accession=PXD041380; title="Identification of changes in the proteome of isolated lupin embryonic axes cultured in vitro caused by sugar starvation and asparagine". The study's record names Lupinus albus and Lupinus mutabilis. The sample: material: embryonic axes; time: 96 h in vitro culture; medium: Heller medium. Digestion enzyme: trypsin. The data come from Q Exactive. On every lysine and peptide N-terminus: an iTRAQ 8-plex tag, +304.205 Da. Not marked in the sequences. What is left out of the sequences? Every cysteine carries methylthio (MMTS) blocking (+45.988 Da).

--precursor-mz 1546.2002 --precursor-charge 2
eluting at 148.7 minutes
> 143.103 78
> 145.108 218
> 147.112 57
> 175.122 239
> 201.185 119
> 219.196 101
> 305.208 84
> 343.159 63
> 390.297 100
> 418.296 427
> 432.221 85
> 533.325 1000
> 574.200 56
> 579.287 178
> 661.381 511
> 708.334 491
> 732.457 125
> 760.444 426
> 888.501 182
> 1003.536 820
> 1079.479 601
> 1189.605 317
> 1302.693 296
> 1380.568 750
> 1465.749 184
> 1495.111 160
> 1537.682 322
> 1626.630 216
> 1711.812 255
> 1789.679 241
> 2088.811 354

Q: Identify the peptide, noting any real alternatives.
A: LDQVQDWLYMDGEDANADEFQER
Probability correct: 0.99

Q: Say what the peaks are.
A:
| m/z | ion |
|---|---|
| 175.122 | y_1 |
| 343.159 | int. DQV |
| 390.297 | a_1 |
| 418.296 | b_1 |
| 432.221 | y_3 |
| 533.325 | b_2 |
| 579.287 | y_4 |
| 661.381 | b_3 |
| 708.334 | y_5 |
| 732.457 | a_4 |
| 760.444 | b_4 |
| 888.501 | b_5 |
| 1003.536 | b_6 |
| 1079.479 | y_9 |
| 1189.605 | b_7 |
| 1302.693 | b_8 |
| 1380.568 | y_12 |
| 1465.749 | b_9 |
| 1537.682 | precursor-NH3(2+) |
| 1626.630 | y_14 |
| 1711.812 | b_11 |
| 1789.679 | y_15 |

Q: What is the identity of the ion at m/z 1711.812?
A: At m/z 1711.812: b_11, corresponding to the first 11 residues (LDQVQDWLYMD), charge 1+.

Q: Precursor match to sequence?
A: The m/z calculates to 1546.1983, so the error is +1.3 ppm.

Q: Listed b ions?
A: b1, b2, b3, b4, b5, b6, b7, b8, b9 and b11.

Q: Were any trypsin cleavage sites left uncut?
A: Count: 0.